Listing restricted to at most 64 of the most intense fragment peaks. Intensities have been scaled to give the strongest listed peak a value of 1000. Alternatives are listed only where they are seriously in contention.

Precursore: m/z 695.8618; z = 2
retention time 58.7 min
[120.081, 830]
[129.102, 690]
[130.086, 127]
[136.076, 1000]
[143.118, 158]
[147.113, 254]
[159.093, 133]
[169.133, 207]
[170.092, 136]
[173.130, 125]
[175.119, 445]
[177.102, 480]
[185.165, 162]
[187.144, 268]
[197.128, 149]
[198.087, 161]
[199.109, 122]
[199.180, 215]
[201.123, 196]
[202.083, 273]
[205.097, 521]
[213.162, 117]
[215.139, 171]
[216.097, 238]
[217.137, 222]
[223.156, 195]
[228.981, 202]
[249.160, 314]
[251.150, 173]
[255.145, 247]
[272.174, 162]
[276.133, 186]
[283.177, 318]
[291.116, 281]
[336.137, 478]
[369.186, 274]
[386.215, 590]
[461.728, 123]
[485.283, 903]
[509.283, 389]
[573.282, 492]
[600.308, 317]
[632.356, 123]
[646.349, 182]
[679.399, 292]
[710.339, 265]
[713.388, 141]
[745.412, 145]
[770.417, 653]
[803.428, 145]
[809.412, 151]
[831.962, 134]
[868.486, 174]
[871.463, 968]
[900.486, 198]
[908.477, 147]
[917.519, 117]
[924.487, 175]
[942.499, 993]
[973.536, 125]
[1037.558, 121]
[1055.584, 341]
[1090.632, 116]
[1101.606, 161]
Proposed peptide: GFMLATGIDVPNR
Match probability: 99%
Elemental formula: C61H99N17O18S
Intensity explained: 45%
Backbone bonds with an ion: 10 of 12
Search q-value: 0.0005
Residues whose order the peaks leave open: G1-F2, P11-N12
What each peak is:
imm. F	120.081
internal VP-CO	169.133
y1	175.119
a2	177.102
internal VP	197.128
b2	205.097
b3	336.137
y3-NH3	369.186
y3	386.215
y4	485.283
y5	600.308
y6	713.388
y7	770.417
y8	871.463
y9-H2O	924.487
y9	942.499
y10	1055.584

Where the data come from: Experimental condition: organism: Metallosphaera javensis and Candidatus Micrarchaeota ARM-1; material: whole cells; treatment: co-culture with symbiont ARM-1. Enzyme used for proteolysis: trypsin. Spectra from Orbitrap Exploris 480, fragmentation method HCD.